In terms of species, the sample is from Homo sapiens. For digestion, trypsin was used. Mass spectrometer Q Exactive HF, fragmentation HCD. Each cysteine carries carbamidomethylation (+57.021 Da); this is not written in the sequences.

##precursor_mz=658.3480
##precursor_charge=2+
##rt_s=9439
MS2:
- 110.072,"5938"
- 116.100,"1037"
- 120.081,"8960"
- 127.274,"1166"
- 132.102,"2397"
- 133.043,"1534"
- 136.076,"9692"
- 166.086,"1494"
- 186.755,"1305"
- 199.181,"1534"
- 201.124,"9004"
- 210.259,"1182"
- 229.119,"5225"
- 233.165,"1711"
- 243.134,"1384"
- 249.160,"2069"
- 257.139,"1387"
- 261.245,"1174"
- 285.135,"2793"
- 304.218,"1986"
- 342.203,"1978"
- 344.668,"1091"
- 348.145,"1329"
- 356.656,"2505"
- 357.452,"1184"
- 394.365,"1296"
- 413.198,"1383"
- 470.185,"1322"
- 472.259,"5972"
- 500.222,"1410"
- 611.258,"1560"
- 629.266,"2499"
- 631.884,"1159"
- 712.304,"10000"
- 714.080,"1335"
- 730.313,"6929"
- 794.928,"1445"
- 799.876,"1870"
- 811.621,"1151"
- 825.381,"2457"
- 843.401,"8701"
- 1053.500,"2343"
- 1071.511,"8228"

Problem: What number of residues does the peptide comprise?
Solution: Number of residues: 11.

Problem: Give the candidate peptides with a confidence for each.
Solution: HFTNETLLDIL
Confidence: 99%
Alternative assignments: n/a

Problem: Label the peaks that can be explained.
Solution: imm(H) 110.072, imm(F) 120.081, y1 132.102, internal-LD-CO 201.124, internal-LD 229.119, a2 257.139, b2 285.135, y3-H2O 342.203, b6-H2O++ 356.656, b7-H2O++ 413.198, b4 500.222, b5-H2O 611.258, b5 629.266, b6-H2O 712.304, b6 730.313, b7-H2O 825.381, b7 843.401, b9-H2O 1053.500, b9 1071.511